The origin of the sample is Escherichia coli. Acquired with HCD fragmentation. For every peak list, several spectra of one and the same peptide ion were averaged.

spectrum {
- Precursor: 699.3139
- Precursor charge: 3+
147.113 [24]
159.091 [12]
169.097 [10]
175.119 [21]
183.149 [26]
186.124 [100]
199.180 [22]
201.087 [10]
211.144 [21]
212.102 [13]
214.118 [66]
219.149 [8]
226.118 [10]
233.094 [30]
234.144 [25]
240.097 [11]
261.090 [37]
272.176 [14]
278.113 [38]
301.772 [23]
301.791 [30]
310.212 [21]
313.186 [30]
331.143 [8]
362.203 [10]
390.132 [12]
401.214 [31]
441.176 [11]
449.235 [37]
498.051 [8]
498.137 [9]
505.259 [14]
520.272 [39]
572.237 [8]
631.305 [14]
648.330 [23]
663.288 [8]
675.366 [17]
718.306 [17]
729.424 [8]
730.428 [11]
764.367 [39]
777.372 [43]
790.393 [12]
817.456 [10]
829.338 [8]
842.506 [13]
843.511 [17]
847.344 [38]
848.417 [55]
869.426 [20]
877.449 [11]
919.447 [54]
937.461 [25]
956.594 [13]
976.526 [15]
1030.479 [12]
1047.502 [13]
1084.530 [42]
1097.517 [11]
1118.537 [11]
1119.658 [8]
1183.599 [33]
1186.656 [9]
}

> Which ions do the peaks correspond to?
147.113 y1+ +K, 234.144 y2+ +S, 362.203 y3+ +Q, 449.235 y4+ +S, 520.272 y5+ +A, 648.330 y6+ +Q, 777.372 y7+ +E, 848.417 y8+ +A, 919.447 y9+ +A, 1047.502 y10+ +Q, 1118.537 y11+ +A, 261.090 b2+ +ME, 390.132 b3+ +E, 718.306 b6+ +SLQ, 847.344 b7+ +E, 631.305 y6-NH3+, 1030.479 y10-NH3+, 572.237 b5-H2O+, 829.338 b7-H2O+, 233.094 a2+, 331.143 int(MAQ)

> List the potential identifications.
{"MEESLQEMAQAAEQASQSK": "confident, 99%"}

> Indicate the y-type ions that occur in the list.
y1, y2, y3, y4, y5, y6, y7, y8, y9, y10 and y11.

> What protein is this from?
Sensor histidine kinase RcsC (rcsC, P0DMC5), residues 452 to 470.

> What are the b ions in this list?
b2, b3, b6 and b7.

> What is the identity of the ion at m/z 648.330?
m/z 648.330 is labelled y6+, which refers to the last 6 residues (QASQSK), charge 1+.